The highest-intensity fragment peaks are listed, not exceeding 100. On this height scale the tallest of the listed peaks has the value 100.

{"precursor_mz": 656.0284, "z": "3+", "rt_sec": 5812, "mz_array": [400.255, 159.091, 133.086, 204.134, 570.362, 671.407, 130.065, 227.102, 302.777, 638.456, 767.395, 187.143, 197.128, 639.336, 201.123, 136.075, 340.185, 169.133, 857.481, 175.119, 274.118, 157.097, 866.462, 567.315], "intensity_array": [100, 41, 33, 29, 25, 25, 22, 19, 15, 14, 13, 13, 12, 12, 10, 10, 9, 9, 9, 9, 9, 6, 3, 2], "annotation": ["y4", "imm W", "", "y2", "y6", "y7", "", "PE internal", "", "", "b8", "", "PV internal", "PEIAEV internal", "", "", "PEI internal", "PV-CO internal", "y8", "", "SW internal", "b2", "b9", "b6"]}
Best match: VGAPEIAEVVGSWTGIPVGK
ID confidence: very likely, 90%
Modified residues: none | Calculated monoisotopic mass: 1965.0571 Da | Error: +3.2 ppm

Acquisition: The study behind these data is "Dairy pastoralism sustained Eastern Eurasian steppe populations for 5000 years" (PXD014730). Digestion protease: trypsin. Acquired on Q Exactive.